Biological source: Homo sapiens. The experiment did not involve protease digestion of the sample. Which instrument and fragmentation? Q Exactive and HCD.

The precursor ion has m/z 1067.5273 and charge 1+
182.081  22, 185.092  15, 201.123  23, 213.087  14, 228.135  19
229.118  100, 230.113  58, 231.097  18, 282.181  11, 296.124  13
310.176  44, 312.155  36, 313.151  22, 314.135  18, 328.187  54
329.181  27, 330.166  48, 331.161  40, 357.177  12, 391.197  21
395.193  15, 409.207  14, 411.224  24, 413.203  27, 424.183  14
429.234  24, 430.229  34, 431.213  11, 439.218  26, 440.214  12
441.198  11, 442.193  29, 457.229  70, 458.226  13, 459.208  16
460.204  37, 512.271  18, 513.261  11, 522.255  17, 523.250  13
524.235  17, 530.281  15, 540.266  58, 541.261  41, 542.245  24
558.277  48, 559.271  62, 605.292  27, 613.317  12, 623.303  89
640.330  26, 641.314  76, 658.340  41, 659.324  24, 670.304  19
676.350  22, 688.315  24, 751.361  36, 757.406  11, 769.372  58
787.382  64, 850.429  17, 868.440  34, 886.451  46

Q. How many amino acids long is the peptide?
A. It contains 9 residues.

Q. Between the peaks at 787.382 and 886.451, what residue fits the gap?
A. Subtraction gives 99.069, which matches the residue mass of valine (V) (99.068).

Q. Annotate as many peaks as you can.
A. 182.081 y1, 201.123 a2, 229.118 b2, 312.155 int(VET-H2O), 313.151 int(TTQ-H2O), 328.187 b3, 329.181 int(TQV), 330.166 int(VET), 331.161 int(TTQ), 391.197 y3-H2O, 409.207 y3, 429.234 a4, 430.229 int(TTQV), 431.213 int(VETT), 439.218 b4-H2O, 457.229 b4, 460.204 int(ETTQ), 530.281 a5, 540.266 b5-H2O, 558.277 b5, 641.314 b6-H2O, 659.324 b6, 769.372 b7-H2O, 787.382 b7, 868.440 b8-H2O, 886.451 b8

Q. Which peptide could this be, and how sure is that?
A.
1. EVVETTQVY [high, 99%]